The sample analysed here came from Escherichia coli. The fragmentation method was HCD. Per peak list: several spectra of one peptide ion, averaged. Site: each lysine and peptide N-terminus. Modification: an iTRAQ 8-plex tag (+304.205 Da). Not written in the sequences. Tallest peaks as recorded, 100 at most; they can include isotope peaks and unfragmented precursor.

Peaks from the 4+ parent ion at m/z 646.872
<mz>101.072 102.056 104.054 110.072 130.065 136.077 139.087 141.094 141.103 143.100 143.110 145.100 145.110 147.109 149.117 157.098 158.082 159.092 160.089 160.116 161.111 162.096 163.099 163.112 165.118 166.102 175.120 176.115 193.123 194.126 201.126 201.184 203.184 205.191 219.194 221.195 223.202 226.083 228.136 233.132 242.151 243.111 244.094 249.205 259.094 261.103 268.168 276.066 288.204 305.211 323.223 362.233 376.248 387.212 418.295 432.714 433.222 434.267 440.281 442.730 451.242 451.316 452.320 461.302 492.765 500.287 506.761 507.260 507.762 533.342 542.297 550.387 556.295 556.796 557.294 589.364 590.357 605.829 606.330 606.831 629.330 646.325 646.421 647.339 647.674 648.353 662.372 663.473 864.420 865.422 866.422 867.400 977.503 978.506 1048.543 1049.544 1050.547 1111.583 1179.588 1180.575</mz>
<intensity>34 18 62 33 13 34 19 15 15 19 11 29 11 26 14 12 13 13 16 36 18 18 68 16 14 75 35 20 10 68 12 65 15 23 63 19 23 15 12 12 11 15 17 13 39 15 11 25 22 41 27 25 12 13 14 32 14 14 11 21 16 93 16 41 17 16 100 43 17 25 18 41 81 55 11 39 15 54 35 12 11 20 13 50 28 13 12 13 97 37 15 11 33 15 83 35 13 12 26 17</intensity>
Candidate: GHEQQQVVIQNINELVK [almost certain]
Modified residues: only the fixed ones
Molecular formula: C99[13C]14H190N32[15N]2O34
Intensity explained: 28%
Backbone bonds with an ion: 9 of 16
Protein match: Polyribonucleotide nucleotidyltransferase (pnp, P05055)
Residues: 208-224
Taxon: Escherichia coli
What each peak is: 101.072 (imm(Q)); 102.056 (imm(E)); 110.072 (imm(H)); 305.211 (cleaved tag); 362.233 (b1); 440.281 (internal QVVI); 442.730 (b5^2); 451.316 (y1); 452.320 (y1 iso1); 506.761 (b6^2); 507.260 (b6^2 iso1); 507.762 (b6^2 iso2); 550.387 (y2); 556.295 (b7^2); 556.796 (b7^2 iso1); 557.294 (b7^2 iso2); 605.829 (b8^2); 606.330 (b8^2 iso1); 606.831 (b8^2 iso2); 662.372 (b9^2); 663.473 (y3); 1111.583 (b7)